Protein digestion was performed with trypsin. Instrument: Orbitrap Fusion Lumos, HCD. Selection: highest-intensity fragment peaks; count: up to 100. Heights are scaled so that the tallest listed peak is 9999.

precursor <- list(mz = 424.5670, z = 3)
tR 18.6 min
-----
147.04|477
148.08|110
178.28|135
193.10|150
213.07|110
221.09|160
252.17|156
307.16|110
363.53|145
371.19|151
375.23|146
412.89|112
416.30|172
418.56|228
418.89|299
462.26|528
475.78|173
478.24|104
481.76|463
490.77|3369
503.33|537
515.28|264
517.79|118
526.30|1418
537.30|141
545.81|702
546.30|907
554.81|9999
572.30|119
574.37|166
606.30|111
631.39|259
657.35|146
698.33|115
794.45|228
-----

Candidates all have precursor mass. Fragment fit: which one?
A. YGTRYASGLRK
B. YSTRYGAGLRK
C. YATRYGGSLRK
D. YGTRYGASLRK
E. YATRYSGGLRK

The answer is D. b and y ions matched: 8 for A, 2 for B, 4 for C, 12 for D and 2 for E.

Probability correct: 0.99
Labelled peaks:
  554.81 y10++
  526.30 y9++
  546.30 y10-NH3++
  545.81 y10-H2O++
  503.33 y4
  418.89 p-NH3+++
  631.39 y6
  794.45 y7
  418.56 p-H2O+++
  475.78 y8++
  416.30 y3
  574.37 y5
  221.09 b2
  252.17 y4++
  193.10 a2
  517.79 y9-NH3++
  698.33 b6
  478.24 b4